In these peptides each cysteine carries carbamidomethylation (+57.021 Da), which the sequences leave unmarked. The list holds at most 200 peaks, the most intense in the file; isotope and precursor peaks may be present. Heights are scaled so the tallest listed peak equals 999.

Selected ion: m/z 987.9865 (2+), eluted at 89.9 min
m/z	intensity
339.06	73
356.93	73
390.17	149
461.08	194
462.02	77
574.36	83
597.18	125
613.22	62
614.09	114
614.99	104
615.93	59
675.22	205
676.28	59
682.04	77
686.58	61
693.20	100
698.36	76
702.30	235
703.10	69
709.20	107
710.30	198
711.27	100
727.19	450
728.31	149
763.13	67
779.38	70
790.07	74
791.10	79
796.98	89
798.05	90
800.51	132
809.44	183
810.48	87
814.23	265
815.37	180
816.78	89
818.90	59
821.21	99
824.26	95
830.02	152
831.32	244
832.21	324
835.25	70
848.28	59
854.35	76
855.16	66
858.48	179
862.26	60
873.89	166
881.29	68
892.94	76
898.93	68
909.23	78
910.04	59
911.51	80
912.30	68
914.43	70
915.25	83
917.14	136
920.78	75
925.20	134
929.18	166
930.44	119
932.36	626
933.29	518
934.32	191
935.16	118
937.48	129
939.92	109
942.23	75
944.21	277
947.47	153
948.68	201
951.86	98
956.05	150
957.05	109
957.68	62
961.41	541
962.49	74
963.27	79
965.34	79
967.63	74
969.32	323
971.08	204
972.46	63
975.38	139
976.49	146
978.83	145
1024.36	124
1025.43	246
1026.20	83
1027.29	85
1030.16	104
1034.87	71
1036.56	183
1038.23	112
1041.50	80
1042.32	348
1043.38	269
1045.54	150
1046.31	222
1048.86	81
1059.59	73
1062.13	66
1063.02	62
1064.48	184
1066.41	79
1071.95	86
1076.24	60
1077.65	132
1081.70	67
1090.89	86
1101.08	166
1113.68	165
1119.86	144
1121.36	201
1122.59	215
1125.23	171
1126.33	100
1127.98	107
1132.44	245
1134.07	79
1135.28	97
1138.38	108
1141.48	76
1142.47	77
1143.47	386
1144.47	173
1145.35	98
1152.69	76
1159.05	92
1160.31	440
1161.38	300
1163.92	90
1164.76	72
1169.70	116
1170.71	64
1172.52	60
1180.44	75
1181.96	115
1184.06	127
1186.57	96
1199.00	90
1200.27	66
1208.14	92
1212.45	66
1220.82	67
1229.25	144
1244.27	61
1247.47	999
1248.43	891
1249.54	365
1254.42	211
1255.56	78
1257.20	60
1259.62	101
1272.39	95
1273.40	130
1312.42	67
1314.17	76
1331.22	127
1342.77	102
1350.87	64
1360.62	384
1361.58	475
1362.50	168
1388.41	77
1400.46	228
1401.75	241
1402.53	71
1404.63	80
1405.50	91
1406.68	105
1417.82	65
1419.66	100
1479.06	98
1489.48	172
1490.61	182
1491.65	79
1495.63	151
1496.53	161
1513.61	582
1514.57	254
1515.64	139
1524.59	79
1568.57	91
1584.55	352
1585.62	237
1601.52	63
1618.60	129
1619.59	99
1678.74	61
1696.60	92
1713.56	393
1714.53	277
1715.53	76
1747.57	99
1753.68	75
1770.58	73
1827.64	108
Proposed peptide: NLQ(deam)QEISDLTEQIAEGGK via the M+1 peak
Match probability: 85%
Mods: deamidation on Q3 | Molecular formula: C82H136N22O34 | Calculated monoisotopic mass: 1972.9589 Da | Residues the ladder does not order: none
Fragment assignments:
| m/z | ion |
|---|---|
| 390.17 | y4 |
| 461.08 | y5 |
| 702.30 | y7 |
| 831.32 | y8 |
| 932.36 | y9 |
| 1045.54 | y10 |
| 1160.31 | y11 |
| 1247.47 | y12 |
| 1360.62 | y13 |
| 1489.48 | y14 |
| 809.44 | y15++ |
| 873.89 | y16++ |
| 930.44 | y17++ |
| 356.93 | b3 |
| 614.09 | b5 |
| 727.19 | b6 |
| 814.23 | b7 |
| 929.18 | b8 |
| 1042.32 | b9 |
| 1143.47 | b10 |
| 1272.39 | b11 |
| 1400.46 | b12 |
| 1513.61 | b13 |
| 1584.55 | b14 |
| 1713.56 | b15 |
| 1770.58 | b16 |
| 1827.64 | b17 |
| 915.25 | y9-NH3 |
| 1142.47 | y11-H2O |
| 339.06 | b3-H2O |
| 597.18 | b5-NH3 |
| 709.20 | b6-H2O |
| 1024.36 | b9-H2O |
| 1254.42 | b11-H2O |
| 1495.63 | b13-H2O |
| 1496.53 | b13-NH3 |
| 1696.60 | b15-NH3 |
| 1753.68 | b16-NH3 |
| 462.02 | y5 13C |
| 703.10 | y7 13C |
| 728.31 | b6 13C |
| 815.37 | b7 13C |
| 1043.38 | b9 13C |
| 1144.47 | b10 13C |
| 1161.38 | y11 13C |
| 1248.43 | y12 13C |
| 1490.61 | y14 13C |
| 1514.57 | b13 13C |
| 1585.62 | b14 13C |
| 1714.53 | b15 13C |

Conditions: Proteolytic enzyme: trypsin. Fragmentation method: CID. Low-resolution MS/MS; allow 0.5 m/z on fragment masses.